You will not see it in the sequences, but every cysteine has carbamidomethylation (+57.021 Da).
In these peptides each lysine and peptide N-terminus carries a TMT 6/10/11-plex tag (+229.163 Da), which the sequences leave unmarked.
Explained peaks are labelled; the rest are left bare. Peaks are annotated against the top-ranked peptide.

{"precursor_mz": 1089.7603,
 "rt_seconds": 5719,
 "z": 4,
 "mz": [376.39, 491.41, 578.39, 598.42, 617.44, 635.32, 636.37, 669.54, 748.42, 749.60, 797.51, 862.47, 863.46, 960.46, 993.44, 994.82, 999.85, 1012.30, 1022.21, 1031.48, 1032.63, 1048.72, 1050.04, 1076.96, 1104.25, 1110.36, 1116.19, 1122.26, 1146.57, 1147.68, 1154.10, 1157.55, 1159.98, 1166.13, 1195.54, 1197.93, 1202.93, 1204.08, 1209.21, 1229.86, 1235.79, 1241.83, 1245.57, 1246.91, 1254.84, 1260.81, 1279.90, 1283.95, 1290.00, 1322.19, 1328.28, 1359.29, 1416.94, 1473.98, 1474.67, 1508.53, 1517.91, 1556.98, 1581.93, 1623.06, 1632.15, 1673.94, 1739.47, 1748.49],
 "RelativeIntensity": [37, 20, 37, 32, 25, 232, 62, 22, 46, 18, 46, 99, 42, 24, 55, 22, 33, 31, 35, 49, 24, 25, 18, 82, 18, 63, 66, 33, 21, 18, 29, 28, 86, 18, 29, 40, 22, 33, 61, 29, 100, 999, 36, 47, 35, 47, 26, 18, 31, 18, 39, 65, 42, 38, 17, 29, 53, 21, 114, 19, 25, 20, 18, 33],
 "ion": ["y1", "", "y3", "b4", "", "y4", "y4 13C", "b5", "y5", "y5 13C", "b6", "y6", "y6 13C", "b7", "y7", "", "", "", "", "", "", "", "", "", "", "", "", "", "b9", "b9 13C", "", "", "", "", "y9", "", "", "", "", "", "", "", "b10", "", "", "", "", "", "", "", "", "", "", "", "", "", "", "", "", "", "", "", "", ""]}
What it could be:
* AALLAQYADVTDEEDEADEKDDS[+79.9663]GATTMNIGSDK: 45%
* AALLAQYADVT[+79.9663]DEEDEADEKDDSGATTMNIGSDK: 40%
* AALLAQYADVTDEEDEADEKDDSGATT[+79.9663]MNIGSDK: 5%
The site of the modification is ambiguous.
Protein match: Coiled-coil domain-containing protein 43 (CCDC43, Q96MW1); Species: Homo sapiens

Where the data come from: Species: Homo sapiens. Recorded for this sample: strain: HEK293T; material: cells; extract: phosphopeptide enrichment (Fe-NTA); fraction: 5. Protease for the digest: trypsin. Precursors were fragmented using CID; instrument: Orbitrap Fusion Lumos. Fragments were measured at unit resolution, so match them within 0.5 m/z.